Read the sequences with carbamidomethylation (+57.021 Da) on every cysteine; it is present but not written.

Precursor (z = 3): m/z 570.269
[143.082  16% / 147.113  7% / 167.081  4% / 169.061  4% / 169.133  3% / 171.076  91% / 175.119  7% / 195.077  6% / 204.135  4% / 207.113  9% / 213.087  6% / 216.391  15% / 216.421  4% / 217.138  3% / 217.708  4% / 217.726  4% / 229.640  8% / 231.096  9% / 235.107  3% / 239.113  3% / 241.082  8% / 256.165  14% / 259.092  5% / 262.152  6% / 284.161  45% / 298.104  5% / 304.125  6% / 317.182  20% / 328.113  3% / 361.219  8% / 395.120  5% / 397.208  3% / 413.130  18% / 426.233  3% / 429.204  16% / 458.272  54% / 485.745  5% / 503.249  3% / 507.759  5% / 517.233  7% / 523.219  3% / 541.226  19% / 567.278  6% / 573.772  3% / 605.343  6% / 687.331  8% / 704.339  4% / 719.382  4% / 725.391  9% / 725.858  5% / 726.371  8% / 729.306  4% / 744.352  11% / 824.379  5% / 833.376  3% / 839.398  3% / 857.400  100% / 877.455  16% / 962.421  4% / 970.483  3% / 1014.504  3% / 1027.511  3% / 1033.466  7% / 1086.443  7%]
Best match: EESFTTHGTNFPVSR, probability 0.99
Mods: none; Intensity explained: 28%; Bond coverage: 9 of 14; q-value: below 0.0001; Source protein: Laminin subunit alpha-2 (LAMA2, F1MMT2)
What each peak is:
175.119  y1 +R
262.152  y2 +S
361.219  y3 +V
458.272  y4 +P
229.640  y4(2+)
605.343  y5 +F
719.382  y6 +N
877.455  y8 +GT
1014.504  y9 +H
507.759  y9(2+)
725.858  y13(2+)
259.092  b2 +EE
241.082  b2-H2O
328.113  b3-H2O
1086.443  b10-H2O
231.096  a2
284.161  int(PVS)

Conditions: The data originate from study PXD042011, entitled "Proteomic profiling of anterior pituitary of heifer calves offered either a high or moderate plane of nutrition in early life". The biological material was derived from Bos taurus. Sample details: material: anterior pituitary; time: 21 weeks of age. Protein cleavage by trypsin. The spectra come from Q Exactive HF, and fragmentation was by HCD.